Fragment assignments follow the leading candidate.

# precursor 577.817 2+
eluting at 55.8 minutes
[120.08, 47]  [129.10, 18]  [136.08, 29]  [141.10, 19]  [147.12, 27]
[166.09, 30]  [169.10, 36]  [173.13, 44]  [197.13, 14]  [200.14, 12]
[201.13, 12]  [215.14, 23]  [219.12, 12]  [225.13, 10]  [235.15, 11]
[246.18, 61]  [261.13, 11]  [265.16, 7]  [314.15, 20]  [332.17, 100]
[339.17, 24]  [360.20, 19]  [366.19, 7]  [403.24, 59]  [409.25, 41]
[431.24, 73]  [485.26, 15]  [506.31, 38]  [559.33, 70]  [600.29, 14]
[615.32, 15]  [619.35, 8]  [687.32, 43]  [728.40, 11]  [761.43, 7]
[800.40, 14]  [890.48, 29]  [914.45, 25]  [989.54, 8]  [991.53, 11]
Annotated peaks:
166.09	y1+ +F
265.16	y2+ +V
761.43	b7+
890.48	b8+ +E
989.54	b9+ +V
169.10	b2-NH3+
120.08	imm. F
136.08	imm. Y
Possible peptides:
* KGIYEGLEVF (prob. 0.60)
Observed mass: 1153.619 Da

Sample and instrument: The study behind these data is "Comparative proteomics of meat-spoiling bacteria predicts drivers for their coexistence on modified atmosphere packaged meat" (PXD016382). The digesting enzyme was trypsin. The fragmentation method was HCD, and the measurements were made on Q Exactive HF-X.